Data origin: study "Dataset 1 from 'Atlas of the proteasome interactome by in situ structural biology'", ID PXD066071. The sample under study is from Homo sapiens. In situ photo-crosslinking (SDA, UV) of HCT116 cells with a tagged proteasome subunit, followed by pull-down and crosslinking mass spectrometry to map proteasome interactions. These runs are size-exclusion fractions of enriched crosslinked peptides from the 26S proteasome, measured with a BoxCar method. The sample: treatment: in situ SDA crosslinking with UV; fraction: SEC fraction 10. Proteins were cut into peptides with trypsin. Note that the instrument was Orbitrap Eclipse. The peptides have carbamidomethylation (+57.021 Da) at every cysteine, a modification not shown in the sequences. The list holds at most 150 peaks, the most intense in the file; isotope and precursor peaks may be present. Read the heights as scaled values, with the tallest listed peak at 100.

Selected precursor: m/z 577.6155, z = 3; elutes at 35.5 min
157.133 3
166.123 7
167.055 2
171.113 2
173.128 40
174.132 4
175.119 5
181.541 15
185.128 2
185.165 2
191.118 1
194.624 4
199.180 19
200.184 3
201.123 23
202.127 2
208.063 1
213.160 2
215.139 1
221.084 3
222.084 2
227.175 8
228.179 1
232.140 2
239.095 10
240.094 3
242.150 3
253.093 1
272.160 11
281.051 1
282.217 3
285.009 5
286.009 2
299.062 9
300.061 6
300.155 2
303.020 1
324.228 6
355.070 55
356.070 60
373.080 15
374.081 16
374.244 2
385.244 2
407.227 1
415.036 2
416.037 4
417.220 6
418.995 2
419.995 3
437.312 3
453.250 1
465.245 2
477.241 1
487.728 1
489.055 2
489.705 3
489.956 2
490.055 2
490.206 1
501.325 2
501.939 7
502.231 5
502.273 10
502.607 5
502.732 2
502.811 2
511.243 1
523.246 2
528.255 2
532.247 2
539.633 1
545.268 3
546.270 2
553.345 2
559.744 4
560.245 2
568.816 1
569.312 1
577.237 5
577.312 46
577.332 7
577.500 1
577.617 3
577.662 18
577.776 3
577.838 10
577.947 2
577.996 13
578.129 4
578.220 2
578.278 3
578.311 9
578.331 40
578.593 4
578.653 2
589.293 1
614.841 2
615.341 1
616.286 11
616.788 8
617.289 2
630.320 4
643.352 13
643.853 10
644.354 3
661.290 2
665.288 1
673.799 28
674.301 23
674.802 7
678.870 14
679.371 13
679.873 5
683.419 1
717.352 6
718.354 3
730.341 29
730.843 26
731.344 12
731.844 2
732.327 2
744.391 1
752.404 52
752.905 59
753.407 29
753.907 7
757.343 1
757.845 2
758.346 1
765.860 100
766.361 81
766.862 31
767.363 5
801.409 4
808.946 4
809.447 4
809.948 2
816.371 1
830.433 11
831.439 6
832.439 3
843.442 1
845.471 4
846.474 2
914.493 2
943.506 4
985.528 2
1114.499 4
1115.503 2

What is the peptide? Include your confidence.
SLALDIDRDAEDQNR, 0.99

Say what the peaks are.
173.128 -> a2, 174.132 -> a2 isotope, 175.119 -> y1, 201.123 -> b2, 202.127 -> b2 isotope, 272.160 -> b3, 300.155 -> int ALD, 385.244 -> b4, 417.220 -> y3, 502.231 -> y8++, 502.732 -> y8++ isotope, 532.247 -> y4, 559.744 -> y9++, 560.245 -> y9++ isotope, 577.617 -> prec+++, 616.286 -> y10++, 616.788 -> y10++ isotope, 617.289 -> y10++ 2nd isotope, 661.290 -> y5, 665.288 -> y11-NH3++, 673.799 -> y11++, 674.301 -> y11++ isotope, 674.802 -> y11++ 2nd isotope, 730.341 -> y12++, 730.843 -> y12++ isotope, 731.344 -> y12++ 2nd isotope, 731.844 -> y12++ 3rd isotope, 732.327 -> y6, 757.343 -> y13-NH3++, 757.845 -> y13-NH3++ isotope, 758.346 -> y13-NH3++ 2nd isotope, 765.860 -> y13++, 766.361 -> y13++ isotope, 766.862 -> y13++ 2nd isotope, 767.363 -> y13++ 3rd isotope